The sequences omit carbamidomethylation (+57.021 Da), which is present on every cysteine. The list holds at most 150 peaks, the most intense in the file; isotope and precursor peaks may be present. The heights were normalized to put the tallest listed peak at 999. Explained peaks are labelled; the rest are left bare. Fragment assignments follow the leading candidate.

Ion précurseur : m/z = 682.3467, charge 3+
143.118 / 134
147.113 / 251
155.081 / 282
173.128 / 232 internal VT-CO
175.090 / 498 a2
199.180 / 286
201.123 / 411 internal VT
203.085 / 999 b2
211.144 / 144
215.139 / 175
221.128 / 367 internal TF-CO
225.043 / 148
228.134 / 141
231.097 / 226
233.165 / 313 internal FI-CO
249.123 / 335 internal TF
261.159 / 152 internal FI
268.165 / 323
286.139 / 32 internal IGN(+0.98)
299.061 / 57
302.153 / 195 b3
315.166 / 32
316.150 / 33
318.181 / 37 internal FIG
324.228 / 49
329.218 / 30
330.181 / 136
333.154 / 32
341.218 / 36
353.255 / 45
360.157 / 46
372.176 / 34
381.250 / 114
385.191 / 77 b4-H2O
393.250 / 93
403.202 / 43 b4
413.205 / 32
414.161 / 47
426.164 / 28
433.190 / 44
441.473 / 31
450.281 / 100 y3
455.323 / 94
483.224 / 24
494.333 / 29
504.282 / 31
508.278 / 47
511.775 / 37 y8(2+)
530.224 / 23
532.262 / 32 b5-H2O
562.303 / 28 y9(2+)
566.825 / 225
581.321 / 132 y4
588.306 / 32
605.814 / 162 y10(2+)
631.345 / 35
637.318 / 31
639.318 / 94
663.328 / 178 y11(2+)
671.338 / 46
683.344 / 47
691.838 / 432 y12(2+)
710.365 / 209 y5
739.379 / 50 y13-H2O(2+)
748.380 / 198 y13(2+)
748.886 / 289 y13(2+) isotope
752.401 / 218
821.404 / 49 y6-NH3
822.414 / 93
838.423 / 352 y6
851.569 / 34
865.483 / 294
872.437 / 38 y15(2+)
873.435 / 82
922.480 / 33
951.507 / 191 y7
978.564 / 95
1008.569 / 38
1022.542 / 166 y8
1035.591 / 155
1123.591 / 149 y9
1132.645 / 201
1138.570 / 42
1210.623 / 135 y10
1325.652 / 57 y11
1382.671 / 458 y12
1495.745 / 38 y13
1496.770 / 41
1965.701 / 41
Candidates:
1. MAVTFIGN(+0.98)STAIQEMFKR (confident)
Modified residues: deamidation on N8
Chemical formula: C90H145N23O27S2
Monoisotopic mass: 2044.0122 Da
Precursor error: +3.0 ppm
Explained intensity: 58%
Backbone bonds with an ion: 14 of 17
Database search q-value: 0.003
Order taken from the database: M1-A2, F16-R18

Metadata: The proteins were cleaved with trypsin. The experiment used Q Exactive HF as its mass spectrometer.